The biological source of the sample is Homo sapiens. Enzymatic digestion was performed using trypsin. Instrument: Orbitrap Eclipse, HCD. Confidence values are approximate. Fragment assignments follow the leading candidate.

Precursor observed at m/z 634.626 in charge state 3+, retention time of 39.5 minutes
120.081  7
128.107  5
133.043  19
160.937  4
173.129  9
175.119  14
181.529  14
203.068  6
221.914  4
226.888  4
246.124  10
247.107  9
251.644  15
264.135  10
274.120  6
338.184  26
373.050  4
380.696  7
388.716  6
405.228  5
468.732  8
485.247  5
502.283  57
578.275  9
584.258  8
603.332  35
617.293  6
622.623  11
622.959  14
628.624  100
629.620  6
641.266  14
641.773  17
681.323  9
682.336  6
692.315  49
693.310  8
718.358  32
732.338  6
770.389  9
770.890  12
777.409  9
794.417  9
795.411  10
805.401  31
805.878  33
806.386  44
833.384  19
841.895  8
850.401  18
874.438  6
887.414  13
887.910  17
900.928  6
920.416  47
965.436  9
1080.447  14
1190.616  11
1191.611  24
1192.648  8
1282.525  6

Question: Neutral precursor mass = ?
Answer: The expression (m/z − 1.00728) × 3 evaluates to 1900.856 Da.

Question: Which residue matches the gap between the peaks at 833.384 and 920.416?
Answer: Here the gap is 87.032, a match for serine (S) with its residue mass of 87.032.

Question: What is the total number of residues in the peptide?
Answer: Residue count: 15.

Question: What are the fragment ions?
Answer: [(175.119, "y_1"), (405.228, "y_3"), (502.283, "y_4"), (251.644, "y_4^2"), (603.332, "y_5"), (718.358, "y_6"), (833.384, "y_7"), (920.416, "y_8"), (1080.447, "y_9"), (732.338, "y_12^2"), (805.878, "y_13^2"), (887.414, "y_14^2"), (274.120, "b_2-H2O"), (578.275, "b_4-NH3"), (692.315, "b_5-NH3"), (805.401, "b_6-NH3"), (965.436, "b_7-NH3"), (1282.525, "b_10-NH3"), (641.266, "b_10-H2O^2"), (264.135, "a_2"), (628.624, "p-H2O^3"), (203.068, "int(SD)"), (120.081, "immonium F"), (133.043, "immonium C(cam)"), (641.773, "b_10-H2O^2 iso1"), (806.386, "y_13^2 iso1"), (887.910, "y_14^2 iso1")]

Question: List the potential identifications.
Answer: QYFRNLC[Carbamidomethyl]SDDTPMVR (0.99)

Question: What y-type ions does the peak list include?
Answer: y1, y3, y4, y5, y6, y7, y8, y9, y12, y13 and y14.

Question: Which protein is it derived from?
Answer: Serine/threonine-protein phosphatase 2A 65 kDa regulatory subunit A alpha isoform (PPP2R1A, P30153), residues 168 to 182.

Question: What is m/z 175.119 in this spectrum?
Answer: The peak at m/z 175.119 is y_1: the last residue (R), charge 1+.

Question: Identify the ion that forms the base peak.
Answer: Assignment for m/z 628.624: p-H2O^3, i.e. the whole peptide after loss of water.